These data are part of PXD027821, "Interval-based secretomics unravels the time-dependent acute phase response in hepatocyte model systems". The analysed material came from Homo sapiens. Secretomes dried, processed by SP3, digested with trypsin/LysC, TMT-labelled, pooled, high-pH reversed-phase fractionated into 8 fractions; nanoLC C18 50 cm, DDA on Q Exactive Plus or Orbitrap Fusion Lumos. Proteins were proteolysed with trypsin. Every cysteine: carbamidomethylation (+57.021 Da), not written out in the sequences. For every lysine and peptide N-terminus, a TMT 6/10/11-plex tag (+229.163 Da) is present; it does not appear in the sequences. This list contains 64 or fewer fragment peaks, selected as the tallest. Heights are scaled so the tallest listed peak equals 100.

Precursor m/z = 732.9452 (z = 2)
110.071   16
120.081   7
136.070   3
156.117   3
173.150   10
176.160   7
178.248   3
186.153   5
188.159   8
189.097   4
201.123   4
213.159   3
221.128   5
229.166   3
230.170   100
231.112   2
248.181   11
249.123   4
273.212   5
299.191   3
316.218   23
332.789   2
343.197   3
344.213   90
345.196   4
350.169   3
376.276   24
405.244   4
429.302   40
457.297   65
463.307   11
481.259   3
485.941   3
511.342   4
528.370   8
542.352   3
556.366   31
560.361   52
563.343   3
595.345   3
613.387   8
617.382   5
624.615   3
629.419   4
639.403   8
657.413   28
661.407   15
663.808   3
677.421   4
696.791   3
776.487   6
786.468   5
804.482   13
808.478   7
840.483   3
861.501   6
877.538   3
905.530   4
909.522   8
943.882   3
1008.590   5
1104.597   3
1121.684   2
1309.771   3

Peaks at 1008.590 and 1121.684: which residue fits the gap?
gap=113.094; residue=leucine or isoleucine (L/I); residue mass=113.084

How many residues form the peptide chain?
Number of residues: 9.

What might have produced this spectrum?
NLVTFTPSK
P(correct): 99%

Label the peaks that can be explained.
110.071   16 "?"
120.081   7 "imm. F"
136.070   3 "?"
156.117   3 "?"
173.150   10 "?"
176.160   7 "?"
178.248   3 "?"
186.153   5 "?"
188.159   8 "?"
189.097   4 "?"
201.123   4 "int. VT"
213.159   3 "int. LV"
221.128   5 "int. TF-28"
229.166   3 "?"
230.170   100 "whole tag"
231.112   2 "int. TF-18"
248.181   11 "?"
249.123   4 "int. TF"
273.212   5 "?"
299.191   3 "?"
316.218   23 "a1"
332.789   2 "?"
343.197   3 "?"
344.213   90 "b1"
345.196   4 "?"
350.169   3 "int. TFT"
376.276   24 "y1"
405.244   4 "?"
429.302   40 "a2"
457.297   65 "b2"
463.307   11 "y2"
481.259   3 "?"
485.941   3 "?"
511.342   4 "?"
528.370   8 "a3"
542.352   3 "y3-18"
556.366   31 "b3"
560.361   52 "y3"
563.343   3 "?"
595.345   3 "?"
613.387   8 "?"
617.382   5 "?"
624.615   3 "?"
629.419   4 "a4"
639.403   8 "b4-18"
657.413   28 "b4"
661.407   15 "y4"
663.808   3 "?"
677.421   4 "?"
696.791   3 "?"
776.487   6 "a5"
786.468   5 "b5-18"
804.482   13 "b5"
808.478   7 "y5"
840.483   3 "?"
861.501   6 "?"
877.538   3 "a6"
905.530   4 "b6"
909.522   8 "y6"
943.882   3 "?"
1008.590   5 "y7"
1104.597   3 "?"
1121.684   2 "y8"
1309.771   3 "?"